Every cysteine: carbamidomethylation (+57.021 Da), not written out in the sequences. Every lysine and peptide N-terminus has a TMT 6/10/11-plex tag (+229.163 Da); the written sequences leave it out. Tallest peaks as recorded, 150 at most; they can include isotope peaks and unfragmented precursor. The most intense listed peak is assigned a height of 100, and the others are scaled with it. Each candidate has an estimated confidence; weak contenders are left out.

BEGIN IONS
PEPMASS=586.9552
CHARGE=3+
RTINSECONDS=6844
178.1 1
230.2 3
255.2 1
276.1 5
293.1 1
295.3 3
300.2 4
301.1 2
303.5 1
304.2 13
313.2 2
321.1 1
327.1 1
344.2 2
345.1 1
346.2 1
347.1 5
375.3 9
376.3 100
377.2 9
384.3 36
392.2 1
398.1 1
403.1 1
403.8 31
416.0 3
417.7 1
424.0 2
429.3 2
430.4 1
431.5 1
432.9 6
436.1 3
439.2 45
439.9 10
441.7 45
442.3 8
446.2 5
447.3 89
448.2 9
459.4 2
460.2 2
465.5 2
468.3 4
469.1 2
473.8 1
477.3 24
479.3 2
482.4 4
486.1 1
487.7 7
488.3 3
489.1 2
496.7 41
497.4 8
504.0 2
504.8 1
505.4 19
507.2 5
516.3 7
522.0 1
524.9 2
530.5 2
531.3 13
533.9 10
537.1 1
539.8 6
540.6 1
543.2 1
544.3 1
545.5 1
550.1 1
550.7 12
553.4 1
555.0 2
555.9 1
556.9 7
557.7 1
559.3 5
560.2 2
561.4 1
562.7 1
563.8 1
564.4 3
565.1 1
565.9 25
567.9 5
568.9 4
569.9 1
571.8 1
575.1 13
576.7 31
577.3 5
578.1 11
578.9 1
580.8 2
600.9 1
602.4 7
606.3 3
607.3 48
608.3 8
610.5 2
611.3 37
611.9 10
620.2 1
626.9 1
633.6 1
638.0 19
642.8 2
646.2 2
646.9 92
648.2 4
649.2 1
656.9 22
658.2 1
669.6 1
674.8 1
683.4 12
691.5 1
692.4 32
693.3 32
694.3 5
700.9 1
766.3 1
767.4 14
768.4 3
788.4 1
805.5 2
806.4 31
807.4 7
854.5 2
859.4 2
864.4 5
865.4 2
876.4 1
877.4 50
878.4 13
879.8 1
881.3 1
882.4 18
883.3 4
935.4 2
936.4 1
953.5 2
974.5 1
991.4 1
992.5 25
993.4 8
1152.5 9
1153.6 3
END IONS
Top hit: NYGELADCCAK, almost certain, 99%
Modified residues: only the fixed ones
Chemical formula: C68[13C]8H121N17[15N]2O24S2
Calculated mass: 1757.8482 Da
Matched intensity: 64%
Source protein: Albumin (Alb, P02770)
Residues: 107-117
Protein's organism: Rattus norvegicus
Peptide ends: one end was not made by the enzyme
Stretches of unproven order: none
Fragment annotation: y1 = 376.3, y2 = 447.3, b6 = 877.4, y3 = 607.3, b6 2+ = 439.2, y5 2+ = 441.7, b7 2+ = 496.7, y4 2+ = 384.3, b4 = 693.3, b10 2+ = 692.4, b8 2+ = 576.7, b5 = 806.4, b5 2+ = 403.8, b7 = 992.5, y6 2+ = 477.3, b9 2+ = 656.9, y5 = 882.4, y4 = 767.4, y3 2+ = 304.2, b6 iso1 = 878.4, b10-H2O 2+ = 683.4, y7 2+ = 533.9, y2 iso1 = 448.2, y1 iso1 = 377.2, b8 = 1152.5, y3 iso1 = 608.3, b7 iso1 = 993.4, b7-H2O 2+ = 487.7, b5 iso1 = 807.4, b4 iso1 = 694.3, b2 = 507.2, y5-H2O = 864.4, y5 iso1 = 883.3, y4 iso1 = 768.4, b8 iso1 = 1153.6, b3 = 564.4, y6 = 953.5, y2-H2O = 429.3, b1 = 344.2, y5-H2O iso1 = 865.4

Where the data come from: The biological material was derived from Rattus norvegicus. Sample details: strain: Han Wistar (RjHan:WI); time: 12 weeks on diet; diet: CDAA and CSAA animals mixed in one TMT plex. The enzyme used for digestion was trypsin. Spectra were recorded on Orbitrap Fusion Lumos using CID fragmentation. The fragment scans are low resolution (about ±0.5 m/z).